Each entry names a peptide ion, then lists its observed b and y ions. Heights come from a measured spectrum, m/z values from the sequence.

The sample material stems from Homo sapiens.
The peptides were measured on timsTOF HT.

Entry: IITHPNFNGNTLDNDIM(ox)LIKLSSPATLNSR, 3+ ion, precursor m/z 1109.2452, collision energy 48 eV
  328.223/13 (b3)
  465.282/13 (b4)
  489.278/6 (y4)
  523.285/11 (y10++)
  587.333/10 (y11++)
  643.875/17 (y12++)
  676.378/5 (b6)
  758.416/8 (y7)
  823.446/9 (b7)
  830.477/11 (y15++)
  845.448/6 (y8)
  932.480/11 (y9)
  945.012/11 (y17++)
  963.954/6 (b17++)
  1045.564/8 (y10)
  1077.038/21 (b19++)
  1108.553/11 (b10)
  1109.591/100 (y20++)
  1173.659/8 (y11)
  1197.628/10 (b21++)
  1286.743/9 (y12)
  1325.679/5 (y24++)
  1419.229/7 (b26++)
  1431.227/23 (y26++)
  1475.771/7 (b27++)
  1499.756/9 (y27++)
  1666.782/5 (b15)

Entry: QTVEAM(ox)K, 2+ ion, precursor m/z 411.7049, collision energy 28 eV
  294.148/44 (y2)
  365.185/88 (y3)
  458.225/17 (b4)
  494.228/84 (y4)
  529.262/17 (b5)
  593.296/100 (y5)
  676.297/24 (b6)
  694.344/56 (y6)

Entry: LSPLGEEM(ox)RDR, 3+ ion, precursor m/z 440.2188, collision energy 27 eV
  223.627/15 (y3++)
  290.146/26 (y2)
  297.145/19 (y4++)
  361.666/23 (y5++)
  426.187/22 (y6++)
  454.698/94 (y7++)
  511.240/100 (y8++)
  559.767/88 (y9++)
  593.282/15 (y4)
  603.283/35 (y10++)
  722.325/19 (y5)
  851.368/16 (y6)
  908.389/11 (y7)
  1021.473/12 (y8)
  1029.503/10 (b9)

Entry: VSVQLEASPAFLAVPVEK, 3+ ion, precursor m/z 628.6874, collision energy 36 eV
  276.155/77 (y2)
  286.176/30 (b3)
  375.224/33 (y3)
  414.235/48 (b4)
  451.771/43 (y8++)
  472.277/100 (y4)
  527.319/85 (b5)
  535.816/78 (y10++)
  571.345/75 (y5)
  642.382/49 (y6)
  656.361/28 (b6)
  727.398/61 (b7)
  755.466/57 (y7)
  814.430/38 (b8)
  902.535/49 (y8)
  911.483/36 (b9)
  973.572/25 (y9)
  982.520/34 (b10)
  1070.625/58 (y10)
  1157.656/22 (y11)

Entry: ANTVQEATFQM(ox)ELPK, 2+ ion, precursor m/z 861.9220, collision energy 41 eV
  244.166/47 (y2)
  287.135/86 (b3)
  357.250/30 (y3)
  386.203/26 (b4)
  486.292/20 (y4)
  514.262/13 (b5)
  633.328/27 (y5)
  643.305/42 (b6)
  714.342/29 (b7)
  761.386/24 (y6)
  815.389/17 (b8)
  908.455/37 (y7)
  962.458/27 (b9)
  1009.502/100 (y8)
  1080.539/39 (y9)
  1090.516/25 (b10)
  1209.582/83 (y10)
  1337.641/20 (y11)
  1366.594/14 (b12)
  1436.709/14 (y12)

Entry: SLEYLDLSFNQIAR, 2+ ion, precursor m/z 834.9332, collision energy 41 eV
  201.123/15 (b2)
  246.156/12 (y2)
  330.166/88 (b3)
  359.240/21 (y3)
  487.299/20 (y4)
  493.229/59 (b4)
  601.342/52 (y5)
  606.313/28 (b5)
  721.340/45 (b6)
  748.410/96 (y6)
  834.424/12 (b7)
  835.442/58 (y7)
  921.456/12 (b8)
  948.526/60 (y8)
  1063.553/100 (y9)
  1068.525/4 (b9)
  1176.637/53 (y10)
  1182.568/4 (b10)
  1310.626/4 (b11)
  1339.700/24 (y11)
  1423.710/6 (b12)
  1468.743/4 (y12)